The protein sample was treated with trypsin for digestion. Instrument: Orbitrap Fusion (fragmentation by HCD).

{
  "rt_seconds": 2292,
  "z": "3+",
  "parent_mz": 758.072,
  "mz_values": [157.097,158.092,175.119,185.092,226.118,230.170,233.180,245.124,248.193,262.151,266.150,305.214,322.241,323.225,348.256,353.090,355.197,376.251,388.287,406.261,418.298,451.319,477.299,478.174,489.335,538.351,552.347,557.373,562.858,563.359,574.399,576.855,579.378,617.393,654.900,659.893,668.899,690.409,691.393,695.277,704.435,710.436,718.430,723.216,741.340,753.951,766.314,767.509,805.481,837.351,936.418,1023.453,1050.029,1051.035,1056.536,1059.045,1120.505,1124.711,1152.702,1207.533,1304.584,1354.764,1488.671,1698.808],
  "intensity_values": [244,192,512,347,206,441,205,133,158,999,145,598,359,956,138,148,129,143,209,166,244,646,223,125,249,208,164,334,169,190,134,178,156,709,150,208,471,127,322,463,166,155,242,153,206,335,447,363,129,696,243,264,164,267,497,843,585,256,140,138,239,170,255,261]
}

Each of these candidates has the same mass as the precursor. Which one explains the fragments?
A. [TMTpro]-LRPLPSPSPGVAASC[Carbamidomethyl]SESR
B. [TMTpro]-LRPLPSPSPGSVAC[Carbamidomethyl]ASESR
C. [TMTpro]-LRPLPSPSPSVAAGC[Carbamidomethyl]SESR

(C)

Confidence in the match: 99%
Peak annotations: 157.097: int(PS-CO), 158.092: y1-NH3, 175.119: y1, 185.092: int(PS), 245.124: y2-NH3, 262.151: y2, 305.214: cleaved tag, 355.197: int(PSVA), 418.298: b1, 557.373: b2-NH3, 574.399: b2, 576.855: b8++, 659.893: b10-H2O++, 668.899: b10++, 695.277: y6, 718.430: b11++, 753.951: b12++, 766.314: y7, 767.509: b4-NH3, 837.351: y8, 936.418: y9, 1023.453: y10, 1120.505: y11, 1124.711: a8, 1152.702: b8, 1207.533: y12, 1304.584: y13, 1488.671: y15, 1698.808: y17